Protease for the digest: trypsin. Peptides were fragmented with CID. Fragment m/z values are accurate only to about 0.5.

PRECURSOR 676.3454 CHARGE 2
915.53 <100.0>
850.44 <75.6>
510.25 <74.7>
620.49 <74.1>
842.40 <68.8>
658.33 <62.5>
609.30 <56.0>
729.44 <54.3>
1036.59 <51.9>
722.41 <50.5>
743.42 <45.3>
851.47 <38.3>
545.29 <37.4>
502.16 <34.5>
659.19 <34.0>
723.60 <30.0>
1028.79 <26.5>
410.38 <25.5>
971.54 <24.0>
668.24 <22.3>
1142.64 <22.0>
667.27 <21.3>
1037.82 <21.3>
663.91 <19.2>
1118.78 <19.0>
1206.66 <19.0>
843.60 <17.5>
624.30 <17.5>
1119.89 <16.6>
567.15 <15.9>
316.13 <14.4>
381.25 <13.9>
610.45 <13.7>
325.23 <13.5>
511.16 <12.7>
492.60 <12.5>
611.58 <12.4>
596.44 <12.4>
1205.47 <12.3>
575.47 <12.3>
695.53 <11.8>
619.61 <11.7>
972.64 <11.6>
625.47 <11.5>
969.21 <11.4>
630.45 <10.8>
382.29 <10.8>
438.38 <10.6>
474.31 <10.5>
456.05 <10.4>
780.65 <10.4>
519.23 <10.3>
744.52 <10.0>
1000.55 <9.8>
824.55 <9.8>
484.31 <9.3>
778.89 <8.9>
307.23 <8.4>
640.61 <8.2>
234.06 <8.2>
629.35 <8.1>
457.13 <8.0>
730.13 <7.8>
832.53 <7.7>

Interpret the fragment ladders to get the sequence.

For precursor m/z 676.3454 and charge 2+: neutral mass 1350.676 Da.

y ions, from the C-terminus, starting at water plus a proton (19.018):
y2 234.06: +215.04 = a gap that may be K/Q + S, or N + T (this step gives no order)
y3 381.25: +147.19 = F
y4 510.25: +129.00 = E
y5 609.30: +99.05 = V
y6 722.41: +113.11 = L/I
y7 850.44: +128.03 = K/Q
y8 1036.59: +186.15 = W
Step from the final y ion to the whole peptide (MH+): 315.09 = a gap that may be E + W (this step gives no order)

b fragments, read from the N-terminus, starting with one proton (1.007):
b 316.13: +315.12 = a gap that may be E + W (this step gives no order)
b 502.16: +186.03 = W
b 743.42: +241.26 = a gap that may be K/Q + L/I (this step gives no order)
b 842.40: +98.98 = V
b 971.54: +129.14 = E
b 1205.47: +233.93 = residues not identified by this step
MH+ minus water minus the last b ion: 128.20 = K/Q

b 1205.47 plus y 234.06 differs from the neutral mass plus two protons by 86.84 = S

Partial sequence: {315.12}W(K/Q)LVEFS(K/Q). Read L as L or I.

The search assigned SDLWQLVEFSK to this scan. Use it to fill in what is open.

SDL weighs 315.143, for the gap of 315.12.
The peptide's calculated mass is 1350.682 Da.

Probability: 99%
Ion assignments:
234.06	y2
316.13	b3
381.25	y3
474.31	a4
484.31	b4-H2O
502.16	b4
510.25	y4
511.16	y4 M+1
575.47	y9++
609.30	y5
610.45	y5 M+1
667.27	prec-H2O++
722.41	y6
723.60	y6 M+1
743.42	b6
744.52	b6 M+1
832.53	y7-H2O
842.40	b7
850.44	y7
851.47	y7 M+1
971.54	b8
972.64	b8 M+1
1036.59	y8
1205.47	b10